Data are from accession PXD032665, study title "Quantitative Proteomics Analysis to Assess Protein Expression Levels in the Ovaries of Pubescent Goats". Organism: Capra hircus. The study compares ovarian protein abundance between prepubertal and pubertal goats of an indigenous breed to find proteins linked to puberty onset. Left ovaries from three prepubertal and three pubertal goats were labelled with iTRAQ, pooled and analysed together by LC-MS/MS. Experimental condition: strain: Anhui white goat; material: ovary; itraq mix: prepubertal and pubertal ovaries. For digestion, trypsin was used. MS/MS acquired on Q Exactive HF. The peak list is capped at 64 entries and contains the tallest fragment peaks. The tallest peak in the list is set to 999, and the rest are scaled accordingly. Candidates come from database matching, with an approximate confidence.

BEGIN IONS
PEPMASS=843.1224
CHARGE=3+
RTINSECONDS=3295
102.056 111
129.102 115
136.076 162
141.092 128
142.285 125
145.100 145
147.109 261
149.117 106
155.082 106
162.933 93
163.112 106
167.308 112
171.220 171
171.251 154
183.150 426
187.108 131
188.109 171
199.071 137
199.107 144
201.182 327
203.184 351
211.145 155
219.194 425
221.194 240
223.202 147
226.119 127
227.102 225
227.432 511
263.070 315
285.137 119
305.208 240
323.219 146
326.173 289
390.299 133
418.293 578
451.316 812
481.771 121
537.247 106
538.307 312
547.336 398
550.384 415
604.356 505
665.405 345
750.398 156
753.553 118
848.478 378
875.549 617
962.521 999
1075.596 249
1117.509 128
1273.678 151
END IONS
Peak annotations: [(451.32, "y1 +K(+304.21)"), (550.38, "y2 +V"), (665.41, "y3 +D"), (875.55, "y5 +PI"), (418.29, "b1 +(+304.21)-L"), (547.34, "b2 +E"), (604.36, "b3 +G"), (848.48, "b5 +PF"), (962.52, "b6 +N"), (1075.60, "b7 +I"), (1273.68, "b9-18"), (390.30, "a1"), (155.08, "int(GP)"), (183.15, "int(PI-28)"), (187.11, "int(SV)"), (211.15, "int(PI)"), (263.07, "int(M(+15.99)D)"), (102.06, "immonium E")]
Ranked matches:
* (+304.21)-LEGPFNIESVM(+15.99)DPIDVK(+304.21) [99%]
Theoretical neutral mass: 2526.3501 Da
Mass error: -1.9 ppm
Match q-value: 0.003
Neutral mass: 2526.345 Da
Stretches of unproven order: P4-F5, E8-D12, P13-I14